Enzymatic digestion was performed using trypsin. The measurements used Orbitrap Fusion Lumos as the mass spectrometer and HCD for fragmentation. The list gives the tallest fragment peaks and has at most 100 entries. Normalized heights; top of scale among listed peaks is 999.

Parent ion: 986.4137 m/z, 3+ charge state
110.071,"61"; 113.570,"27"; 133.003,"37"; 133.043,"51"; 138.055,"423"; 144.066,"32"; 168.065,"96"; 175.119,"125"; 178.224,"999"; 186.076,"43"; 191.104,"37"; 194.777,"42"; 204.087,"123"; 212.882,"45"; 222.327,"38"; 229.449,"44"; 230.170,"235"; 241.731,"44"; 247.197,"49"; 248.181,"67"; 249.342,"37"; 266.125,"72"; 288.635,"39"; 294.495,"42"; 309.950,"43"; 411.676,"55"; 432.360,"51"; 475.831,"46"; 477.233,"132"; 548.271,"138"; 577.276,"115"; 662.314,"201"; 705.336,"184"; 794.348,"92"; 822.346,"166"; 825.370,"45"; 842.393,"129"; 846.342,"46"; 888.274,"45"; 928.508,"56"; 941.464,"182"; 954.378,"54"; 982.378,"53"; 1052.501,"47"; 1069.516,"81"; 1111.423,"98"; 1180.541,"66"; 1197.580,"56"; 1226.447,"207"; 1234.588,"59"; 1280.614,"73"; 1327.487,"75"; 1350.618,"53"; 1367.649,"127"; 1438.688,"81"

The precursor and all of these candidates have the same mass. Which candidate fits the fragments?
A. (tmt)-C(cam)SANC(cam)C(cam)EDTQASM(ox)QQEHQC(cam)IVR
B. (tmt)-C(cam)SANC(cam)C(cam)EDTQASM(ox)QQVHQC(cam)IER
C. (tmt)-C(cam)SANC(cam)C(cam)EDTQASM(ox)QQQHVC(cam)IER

The answer is B, (tmt)-C(cam)SANC(cam)C(cam)EDTQASM(ox)QQVHQC(cam)IER.

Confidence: 0.99
Marked peaks: y1 at 175.119, y4 at 577.276, y5 at 705.336, y6 at 842.393, y7 at 941.464, y8 at 1069.516, y9 at 1197.580, b2 at 477.233, b3 at 548.271, b4 at 662.314, b5 at 822.346, b6 at 982.378, b7 at 1111.423, b8 at 1226.447, b9 at 1327.487, y6-NH3 at 825.370, y8-NH3 at 1052.501, y10-CH4SO at 1280.614, y11-CH4SO at 1367.649, y12-CH4SO at 1438.688, a5 at 794.348, a6 at 954.378, imm(H) at 110.071, imm(C(cam)) at 133.043, cleaved tag at 230.170